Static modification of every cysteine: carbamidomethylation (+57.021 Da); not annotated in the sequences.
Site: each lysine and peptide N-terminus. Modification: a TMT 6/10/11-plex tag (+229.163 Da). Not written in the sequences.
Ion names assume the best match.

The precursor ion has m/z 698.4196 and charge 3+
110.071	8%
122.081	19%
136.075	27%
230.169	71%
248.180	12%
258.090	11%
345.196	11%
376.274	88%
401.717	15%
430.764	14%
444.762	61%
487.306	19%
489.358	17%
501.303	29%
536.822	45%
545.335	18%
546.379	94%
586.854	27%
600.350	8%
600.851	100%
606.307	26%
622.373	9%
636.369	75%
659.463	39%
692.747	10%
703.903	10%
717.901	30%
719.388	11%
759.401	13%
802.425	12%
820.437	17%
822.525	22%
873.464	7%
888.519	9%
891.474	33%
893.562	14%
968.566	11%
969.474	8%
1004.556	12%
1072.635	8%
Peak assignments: y1 +K (376.27); y2 +L (489.36); y3 +G (546.38); y4 +I (659.46); y5 +Y (822.53); y6 +A (893.56); b1 +D (345.20); b4 +KGE (888.52); b4 2+ (444.76); b5 2+ +I (501.30); b6 +A (1072.64); b6 2+ (536.82); b7 2+ +Q (600.85); b8 2+ +A (636.37); b9 2+ +Y (717.90); precursor-NH3 3+ (692.75); immonium Y (136.08); whole tag (230.17)
Potential peptides:
* DKGEIAQAYIGLK	near certain
Modified residues: only the fixed ones | Precursor error: -6.3 ppm | Bond coverage: 10 of 12 | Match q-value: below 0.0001 | Protein's organism: Mus musculus | Observed mass: 2092.237 Da | Residues the ladder does not order: K2-E4

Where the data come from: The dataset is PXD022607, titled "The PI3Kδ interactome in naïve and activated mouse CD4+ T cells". Sample from Mus musculus. Digestion of the proteins employed trypsin. The peptide ions were fragmented by HCD; the mass spectrometer was Q Exactive Plus.